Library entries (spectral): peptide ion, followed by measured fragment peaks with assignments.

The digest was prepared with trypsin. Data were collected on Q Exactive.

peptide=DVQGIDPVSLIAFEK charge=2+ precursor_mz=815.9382
mass=120.081 i=100 label=imm(F)
mass=129.101 i=59 label=y1-H2O
mass=130.086 i=10 label=y1-NH3
mass=136.075 i=73
mass=143.117 i=31 label=internal GI-CO
mass=147.112 i=15 label=y1
mass=155.080 i=11
mass=158.093 i=12 label=internal QG-CO
mass=159.091 i=14
mass=171.112 i=23 label=internal GI
mass=173.128 i=12 label=internal SL-CO
mass=175.119 i=27
mass=183.112 i=16 label=internal SL-H2O
mass=183.149 i=12
mass=185.127 i=18 label=internal IA
mass=186.087 i=18 label=internal QG
mass=187.107 i=86 label=a2
mass=201.123 i=27 label=internal SL
mass=211.143 i=16
mass=215.102 i=59 label=b2
mass=228.133 i=20 label=internal VQ
mass=254.148 i=20
mass=299.171 i=86 label=internal QGI
mass=313.150 i=20
mass=343.161 i=26 label=b3
mass=355.070 i=16
mass=396.184 i=19
mass=400.182 i=76 label=b4
mass=414.196 i=21 label=internal QGID
mass=423.224 i=16 label=y3
mass=442.212 i=15
mass=494.258 i=60 label=y4
mass=586.195 i=16
mass=1003.577 i=82 label=y9
mass=1118.610 i=29 label=y10
mass=1231.680 i=23 label=y11
Reliability: confident